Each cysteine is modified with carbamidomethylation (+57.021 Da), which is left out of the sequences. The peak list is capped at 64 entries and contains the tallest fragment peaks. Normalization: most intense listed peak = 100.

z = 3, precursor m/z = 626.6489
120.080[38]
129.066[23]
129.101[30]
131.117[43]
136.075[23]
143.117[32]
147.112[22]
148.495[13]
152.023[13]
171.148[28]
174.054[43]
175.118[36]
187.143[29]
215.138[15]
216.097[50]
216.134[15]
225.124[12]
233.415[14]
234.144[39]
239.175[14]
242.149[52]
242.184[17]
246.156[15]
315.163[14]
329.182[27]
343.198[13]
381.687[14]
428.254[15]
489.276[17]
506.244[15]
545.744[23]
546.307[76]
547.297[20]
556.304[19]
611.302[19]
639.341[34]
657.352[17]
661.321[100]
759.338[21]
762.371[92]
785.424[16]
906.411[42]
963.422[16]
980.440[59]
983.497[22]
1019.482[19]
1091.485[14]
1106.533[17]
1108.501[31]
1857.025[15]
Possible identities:
1. LQSQVTLQW(diox)TDGNTVR 90%
Elemental formula: C79H128N24O29; Matched intensity: 50%; Bond coverage: 10 of 15; Protein: Vitellogenin-6 (vit-6, P18948); Protein positions: 64-79; Protein's organism: Caenorhabditis elegans; Measured neutral mass: 1876.925 Da; Stretches of unproven order: L1-Q2, Q4-V5, D11-G12, N13-V15
What each peak is:
y1 +R 175.118
y4 +NTV 489.276
y6 +DG 661.321
y7 +T 762.371
y7++ 381.687
y8 +W(diox) 980.440
y9 +Q 1108.501
y10++ +L 611.302
b2 +LQ 242.149
b3 +S 329.182
b5 +QV 556.304
b6 +T 657.352
y8-NH3 963.422
y9-NH3 1091.485
y9-H2O++ 545.744
b2-NH3 225.124
b6-H2O 639.341
internal TL-CO 187.143
internal TL 215.138
internal QS 216.097
internal SQV 315.163
internal TLQ 343.198

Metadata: Sample organism: Caenorhabditis elegans. Recorded for this sample: material: embryos; treatment: heat stress (26 °C); extract: GFP-Trap immunoprecipitation. The peptides come from proteins digested with trypsin. Acquisition: HCD on Orbitrap Exploris 480.